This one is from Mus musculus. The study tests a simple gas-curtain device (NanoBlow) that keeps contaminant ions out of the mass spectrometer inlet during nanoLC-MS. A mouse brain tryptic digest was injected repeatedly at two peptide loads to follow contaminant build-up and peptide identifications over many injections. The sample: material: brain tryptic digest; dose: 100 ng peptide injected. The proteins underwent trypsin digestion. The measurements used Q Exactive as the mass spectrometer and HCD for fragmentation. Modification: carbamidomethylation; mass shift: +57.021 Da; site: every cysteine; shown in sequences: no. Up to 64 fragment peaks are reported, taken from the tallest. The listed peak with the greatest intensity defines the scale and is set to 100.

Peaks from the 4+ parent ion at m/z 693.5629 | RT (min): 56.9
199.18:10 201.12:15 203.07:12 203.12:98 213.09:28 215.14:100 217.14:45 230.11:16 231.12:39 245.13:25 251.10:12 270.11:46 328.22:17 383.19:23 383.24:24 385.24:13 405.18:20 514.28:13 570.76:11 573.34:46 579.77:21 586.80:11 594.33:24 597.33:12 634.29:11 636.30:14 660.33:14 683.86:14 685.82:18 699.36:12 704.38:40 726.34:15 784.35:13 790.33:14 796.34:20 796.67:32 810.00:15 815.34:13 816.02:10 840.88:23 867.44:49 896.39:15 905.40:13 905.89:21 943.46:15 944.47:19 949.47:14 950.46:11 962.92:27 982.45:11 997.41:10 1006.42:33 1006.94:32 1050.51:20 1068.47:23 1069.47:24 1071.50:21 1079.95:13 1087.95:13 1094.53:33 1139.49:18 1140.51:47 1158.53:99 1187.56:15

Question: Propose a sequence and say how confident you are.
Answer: TLLGPDYSDENDYTHTSYNAMHVK
Estimated probability: 99%
Lower-ranked matches: none in contention

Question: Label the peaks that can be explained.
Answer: 215.14 -> b2; 270.11 -> internal GPD; 1006.42 -> y17++; 796.67 -> y20+++ iso1; 962.92 -> y16++; 383.24 -> y3; 383.19 -> internal LGPD; 840.88 -> y14++; 1050.51 -> y9; 796.34 -> y20+++; 328.22 -> b3; 726.34 -> y12++; 896.39 -> y15-H2O++; 1187.56 -> y10; 636.30 -> y11-NH3++; 949.47 -> y8; 815.34 -> y21+++; 905.40 -> y15++; 514.28 -> y4; 1087.95 -> y18++; 385.24 -> b4; 597.33 -> b6; 699.36 -> y6; 997.41 -> y17-H2O++

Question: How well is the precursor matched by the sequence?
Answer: The m/z calculates to 693.5618, so the error is +1.6 ppm.